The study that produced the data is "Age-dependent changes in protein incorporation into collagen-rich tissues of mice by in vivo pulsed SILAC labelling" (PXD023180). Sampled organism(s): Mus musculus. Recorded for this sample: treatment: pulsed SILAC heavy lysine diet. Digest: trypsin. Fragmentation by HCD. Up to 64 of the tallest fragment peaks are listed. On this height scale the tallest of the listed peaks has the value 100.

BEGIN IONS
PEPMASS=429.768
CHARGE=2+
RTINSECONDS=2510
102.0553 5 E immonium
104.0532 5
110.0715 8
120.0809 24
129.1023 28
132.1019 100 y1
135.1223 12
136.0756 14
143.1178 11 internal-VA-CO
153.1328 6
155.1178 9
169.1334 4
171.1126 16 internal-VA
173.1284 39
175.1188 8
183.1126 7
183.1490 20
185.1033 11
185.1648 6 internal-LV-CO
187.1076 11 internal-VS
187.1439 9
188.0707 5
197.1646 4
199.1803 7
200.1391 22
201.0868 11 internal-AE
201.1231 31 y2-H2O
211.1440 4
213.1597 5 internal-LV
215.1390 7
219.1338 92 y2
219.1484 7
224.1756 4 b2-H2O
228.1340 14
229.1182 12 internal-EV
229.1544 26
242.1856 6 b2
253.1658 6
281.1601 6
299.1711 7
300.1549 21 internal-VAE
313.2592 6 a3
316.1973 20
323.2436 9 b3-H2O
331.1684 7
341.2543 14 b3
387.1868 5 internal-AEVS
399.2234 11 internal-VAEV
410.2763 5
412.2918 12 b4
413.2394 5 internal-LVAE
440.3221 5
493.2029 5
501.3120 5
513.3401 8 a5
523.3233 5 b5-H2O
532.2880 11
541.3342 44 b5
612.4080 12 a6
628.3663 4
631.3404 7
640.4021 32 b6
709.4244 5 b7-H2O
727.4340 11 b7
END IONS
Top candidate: KLVAEVSL (99%)
Modified residues: none | Matched intensity: 57% | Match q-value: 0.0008 | From protein: Protein-glutamine gamma-glutamyltransferase 2 (Tgm2, P21981) | Residues: 601-608 | Organism: Mus musculus | Neutral mass: 857.521 Da | Cleavage: one end was not made by the enzyme | Residues whose order the peaks leave open: K1-L2